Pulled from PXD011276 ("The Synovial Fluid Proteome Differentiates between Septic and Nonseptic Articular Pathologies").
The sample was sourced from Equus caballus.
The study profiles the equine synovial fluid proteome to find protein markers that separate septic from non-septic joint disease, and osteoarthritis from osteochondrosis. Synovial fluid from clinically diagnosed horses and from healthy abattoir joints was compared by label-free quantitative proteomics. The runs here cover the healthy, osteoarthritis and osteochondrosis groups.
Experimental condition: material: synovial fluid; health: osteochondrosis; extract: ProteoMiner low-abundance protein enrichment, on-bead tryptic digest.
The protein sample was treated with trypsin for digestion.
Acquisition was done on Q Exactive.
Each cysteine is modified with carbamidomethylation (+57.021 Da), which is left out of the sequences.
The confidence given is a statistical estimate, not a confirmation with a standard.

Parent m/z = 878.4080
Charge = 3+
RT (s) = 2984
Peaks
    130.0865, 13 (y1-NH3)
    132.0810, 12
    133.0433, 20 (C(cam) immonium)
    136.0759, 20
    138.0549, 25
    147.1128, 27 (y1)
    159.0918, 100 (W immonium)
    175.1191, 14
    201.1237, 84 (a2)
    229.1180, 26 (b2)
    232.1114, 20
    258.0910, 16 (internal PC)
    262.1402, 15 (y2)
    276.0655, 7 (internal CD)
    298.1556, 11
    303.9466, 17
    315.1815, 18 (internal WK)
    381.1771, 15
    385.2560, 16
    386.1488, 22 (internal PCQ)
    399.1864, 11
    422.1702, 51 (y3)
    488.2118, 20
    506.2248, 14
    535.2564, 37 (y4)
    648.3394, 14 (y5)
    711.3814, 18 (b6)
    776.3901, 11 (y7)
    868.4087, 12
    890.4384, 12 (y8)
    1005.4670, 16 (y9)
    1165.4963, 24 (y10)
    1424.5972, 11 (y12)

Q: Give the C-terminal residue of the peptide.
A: K, that is, lysine.

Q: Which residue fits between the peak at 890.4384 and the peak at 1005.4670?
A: A residue mass of 115.0269, that of aspartate (D), matches the observed gap of 115.0286.

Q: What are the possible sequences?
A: DIWKPAPCQICVCDNGAILCDK, 99%

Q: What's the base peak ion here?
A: Ion: W immonium. m/z: 159.0918. Corresponds to the immonium ion of tryptophan.

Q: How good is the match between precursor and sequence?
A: The mass error is +4.4 ppm, as the calculated m/z is 878.4042.

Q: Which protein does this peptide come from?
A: Collagen type V alpha 2 chain (COL5A2, A0A9L0RVK7), residues 47 to 68.

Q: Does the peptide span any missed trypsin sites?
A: It has none.